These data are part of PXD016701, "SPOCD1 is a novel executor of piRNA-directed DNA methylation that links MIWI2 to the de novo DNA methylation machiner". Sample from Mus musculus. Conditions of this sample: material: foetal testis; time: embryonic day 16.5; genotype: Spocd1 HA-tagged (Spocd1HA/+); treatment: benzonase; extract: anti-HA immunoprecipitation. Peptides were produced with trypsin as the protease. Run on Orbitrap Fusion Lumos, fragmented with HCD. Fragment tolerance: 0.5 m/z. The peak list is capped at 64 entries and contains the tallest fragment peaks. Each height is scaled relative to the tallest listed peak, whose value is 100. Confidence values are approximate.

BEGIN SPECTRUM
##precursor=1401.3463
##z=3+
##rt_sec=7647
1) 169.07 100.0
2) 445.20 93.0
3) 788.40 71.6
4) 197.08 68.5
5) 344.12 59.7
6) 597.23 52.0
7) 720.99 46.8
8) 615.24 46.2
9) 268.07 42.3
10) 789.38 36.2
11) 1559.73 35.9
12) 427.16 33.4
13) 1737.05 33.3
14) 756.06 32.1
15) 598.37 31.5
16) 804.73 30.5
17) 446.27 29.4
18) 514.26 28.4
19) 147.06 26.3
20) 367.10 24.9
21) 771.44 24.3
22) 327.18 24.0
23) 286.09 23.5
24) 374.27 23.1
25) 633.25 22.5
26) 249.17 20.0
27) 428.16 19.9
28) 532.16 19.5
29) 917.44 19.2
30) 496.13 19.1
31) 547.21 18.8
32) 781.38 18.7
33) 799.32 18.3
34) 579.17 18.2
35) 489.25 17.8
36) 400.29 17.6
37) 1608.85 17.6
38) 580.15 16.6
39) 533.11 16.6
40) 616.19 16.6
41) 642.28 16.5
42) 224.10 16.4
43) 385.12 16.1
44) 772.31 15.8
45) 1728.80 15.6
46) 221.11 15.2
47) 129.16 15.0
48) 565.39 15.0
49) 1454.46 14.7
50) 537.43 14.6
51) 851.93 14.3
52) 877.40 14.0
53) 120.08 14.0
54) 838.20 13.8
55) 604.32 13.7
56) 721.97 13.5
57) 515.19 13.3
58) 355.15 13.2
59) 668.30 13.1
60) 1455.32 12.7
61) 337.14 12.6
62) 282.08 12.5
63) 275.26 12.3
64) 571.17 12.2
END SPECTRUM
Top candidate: STPVFTPGSLPIPSQPEFSHDIFIPS(ph)PSLEEPSDDVKK (0.75); alternatively STPVFTPGSLPIPSQPEFSHDIFIPSPS(ph)LEEPSDDVKK (0.05); alternatively none of these (0.20)
The site of the modification is ambiguous.
Assignments, assuming the first: 120.08 F immonium, 147.06 y1, 268.07 b3-18, 275.26 y2, 286.09 b3, 367.10 b4-18, 374.27 y3, 385.12 b4, 489.25 y4, 514.26 b5-18, 532.16 b5, 604.32 y5, 615.24 b6-18, 616.19 b6-18 13C, 633.25 b6, 756.06 y13^2, 771.44 y7-17, 772.31 y7-17 13C, 788.40 y7, 789.38 y7 13C, 917.44 y8, 1454.46 y26-98^2 or y25^2, 1559.73 y27^2, 1737.05 y31^2